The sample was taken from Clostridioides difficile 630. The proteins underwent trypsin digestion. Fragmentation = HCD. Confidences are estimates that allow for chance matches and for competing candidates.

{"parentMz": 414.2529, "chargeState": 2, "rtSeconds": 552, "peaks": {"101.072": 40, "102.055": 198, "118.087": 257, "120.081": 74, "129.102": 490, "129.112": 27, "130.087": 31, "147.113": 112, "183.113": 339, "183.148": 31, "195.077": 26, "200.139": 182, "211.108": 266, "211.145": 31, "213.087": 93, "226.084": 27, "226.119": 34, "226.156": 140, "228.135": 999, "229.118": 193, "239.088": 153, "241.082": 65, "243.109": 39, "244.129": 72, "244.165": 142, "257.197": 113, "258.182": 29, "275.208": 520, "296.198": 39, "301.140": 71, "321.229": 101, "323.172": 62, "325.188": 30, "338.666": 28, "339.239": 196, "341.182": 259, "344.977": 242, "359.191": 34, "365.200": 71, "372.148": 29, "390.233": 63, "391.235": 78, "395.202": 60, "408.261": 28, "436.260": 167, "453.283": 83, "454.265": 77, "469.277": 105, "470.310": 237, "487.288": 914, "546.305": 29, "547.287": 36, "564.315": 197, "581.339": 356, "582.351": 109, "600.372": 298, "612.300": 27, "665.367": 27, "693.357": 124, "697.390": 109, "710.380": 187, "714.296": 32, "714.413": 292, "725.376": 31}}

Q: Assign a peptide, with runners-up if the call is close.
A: LNIPDKK
Probability correct: 98%

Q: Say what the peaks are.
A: 147.113 -> y1+, 275.208 -> y2+, 390.233 -> y3+, 487.288 -> y4+, 600.372 -> y5+, 714.413 -> y6+, 228.135 -> b2+, 129.102 -> y1-H2O+, 130.087 -> y1-NH3+, 257.197 -> y2-H2O+, 258.182 -> y2-NH3+, 469.277 -> y4-H2O+, 697.390 -> y6-NH3+, 211.108 -> b2-NH3+, 200.139 -> a2+, 183.148 -> int(IP-CO), 211.145 -> int(IP), 213.087 -> int(PD), 244.129 -> int(DK), 325.188 -> int(NIP), 341.182 -> int(PDK), 454.265 -> int(IPDK)